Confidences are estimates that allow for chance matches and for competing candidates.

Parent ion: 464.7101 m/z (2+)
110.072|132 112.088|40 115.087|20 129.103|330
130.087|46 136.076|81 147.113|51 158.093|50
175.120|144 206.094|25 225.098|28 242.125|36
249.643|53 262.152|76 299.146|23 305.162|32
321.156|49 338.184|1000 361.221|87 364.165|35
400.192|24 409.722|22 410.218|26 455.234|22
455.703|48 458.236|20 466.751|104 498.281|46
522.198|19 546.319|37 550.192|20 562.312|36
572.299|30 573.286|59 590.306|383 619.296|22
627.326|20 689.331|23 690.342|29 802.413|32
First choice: EGDEHVSR (98%)
PTMs: none; Molecular formula: C36H57N13O16; Calculated mass: 927.4046 Da; Precursor mass error: +1.1 ppm; Intensity explained: 23%; Bond coverage: 6 of 7; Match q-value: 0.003; Measured neutral mass: 927.406 Da
Matched peaks: {"110.072": "imm H", "112.088": "imm R-17", "158.093": "y1-17", "175.120": "y1", "249.643": "y4^2+", "262.152": "y2", "305.162": "y5-18^2+", "361.221": "y3", "400.192": "y7^2+", "455.703": "precursor-18^2+", "498.281": "y4", "550.192": "b5-18", "627.326": "y5"}

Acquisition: The digestion used trypsin. Which fragmentation method? HCD.